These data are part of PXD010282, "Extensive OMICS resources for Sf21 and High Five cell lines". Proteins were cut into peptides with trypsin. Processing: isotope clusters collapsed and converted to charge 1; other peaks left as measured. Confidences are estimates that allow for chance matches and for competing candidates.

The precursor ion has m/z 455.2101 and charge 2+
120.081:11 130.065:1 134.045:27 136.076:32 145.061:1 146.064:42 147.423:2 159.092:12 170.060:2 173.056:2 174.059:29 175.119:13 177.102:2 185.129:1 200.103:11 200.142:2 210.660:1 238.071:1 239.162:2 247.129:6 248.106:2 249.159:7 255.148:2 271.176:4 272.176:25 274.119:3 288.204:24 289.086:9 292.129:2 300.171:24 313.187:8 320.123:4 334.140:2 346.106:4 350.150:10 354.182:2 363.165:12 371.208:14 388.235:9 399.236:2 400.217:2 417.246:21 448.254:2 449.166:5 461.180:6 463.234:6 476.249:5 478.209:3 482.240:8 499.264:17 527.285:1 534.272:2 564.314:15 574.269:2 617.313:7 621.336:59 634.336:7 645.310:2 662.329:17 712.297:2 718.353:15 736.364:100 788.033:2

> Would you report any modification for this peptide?
Yes, list acetylation on the N-terminus.

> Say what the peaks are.
y1 (175.119), y2 (288.204), y3 (417.246), y4 (564.314), y5 (621.336), y6 (736.364), b1 (174.059), b2 (289.086), b3 (346.106), y2-NH3 (271.176), y3-H2O (399.236), y3-NH3 (400.217), y6-H2O (718.353), a1 (146.064), int. DG-CO (145.061), int. DG (173.056), int. DGF (320.123), int. GFE (334.140), int. DGFE (449.166), immonium F (120.081)

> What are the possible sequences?
[Acetyl]-MDGFEIR - 0.99

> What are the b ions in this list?
b1, b2 and b3.

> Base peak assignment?
m/z 736.364 represents y6, namely the last 6 residues (DGFEIR), charge 1+.

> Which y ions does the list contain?
y1, y2, y3, y4, y5 and y6.